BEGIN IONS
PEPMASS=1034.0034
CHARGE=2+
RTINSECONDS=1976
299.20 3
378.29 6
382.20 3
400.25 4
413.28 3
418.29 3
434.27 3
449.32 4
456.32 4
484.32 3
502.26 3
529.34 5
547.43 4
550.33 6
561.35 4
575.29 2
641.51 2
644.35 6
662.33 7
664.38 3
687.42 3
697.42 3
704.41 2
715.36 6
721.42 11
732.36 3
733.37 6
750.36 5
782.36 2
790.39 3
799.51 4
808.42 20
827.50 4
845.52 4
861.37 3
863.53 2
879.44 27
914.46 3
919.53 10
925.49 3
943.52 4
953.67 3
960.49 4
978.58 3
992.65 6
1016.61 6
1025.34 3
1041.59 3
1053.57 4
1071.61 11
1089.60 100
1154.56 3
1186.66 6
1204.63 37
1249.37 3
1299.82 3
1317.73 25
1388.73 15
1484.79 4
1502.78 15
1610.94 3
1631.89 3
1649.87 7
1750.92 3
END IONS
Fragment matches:
* 378.29 = y4
* 449.32 = y5 +A
* 550.33 = y6 +T
* 664.38 = y7 +N
* 721.42 = y8 +G
* 808.42 = y9 +S
* 879.44 = y10 +A
* 992.65 = y11 +I
* 1089.60 = y12 +P
* 1204.63 = y13 +D
* 1317.73 = y14 +L
* 1388.73 = y15 +A
* 1502.78 = y16 +N
* 1649.87 = y17 +F
* 1750.92 = y18 +T
* 418.29 = b5
* 750.36 = b8 +FNA
* 863.53 = b9 +L
* 978.58 = b10 +D
* 704.41 = y8-NH3
* 790.39 = y9-H2O
* 861.37 = y10-H2O
* 1071.61 = y12-H2O
* 1186.66 = y13-H2O
* 1299.82 = y14-H2O
* 1484.79 = y16-H2O
* 1631.89 = y17-H2O
* 299.20 = b4-H2O
* 400.25 = b5-H2O
* 547.43 = b6-H2O
* 662.33 = b7-NH3
* 732.36 = b8-H2O
* 733.37 = b8-NH3
* 845.52 = b9-H2O
* 960.49 = b10-H2O
Candidate sequences:
1. GTSATFNALDPIASGNTASGSK (prob. 99%)
Precursor mass error: +0.3 ppm
Explained intensity: 78%
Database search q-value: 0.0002
Neutral mass: 2065.992 Da

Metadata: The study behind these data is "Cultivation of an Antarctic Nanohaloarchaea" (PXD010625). Sample conditions: run type: fraction series; organism: Candidatus Nanohaloarchaeum antarcticus with Halorubrum lacusprofundi (enrichment co-culture); material: cells (whole cell protein extract); extract: SDS-PAGE gel slice, in-gel trypsin digest; fraction: gel slice 95-175 kDa. Proteins were subjected to digestion with trypsin. The spectra were recorded on Orbitrap Fusion Lumos. The fragment scans are low resolution (about ±0.5 m/z).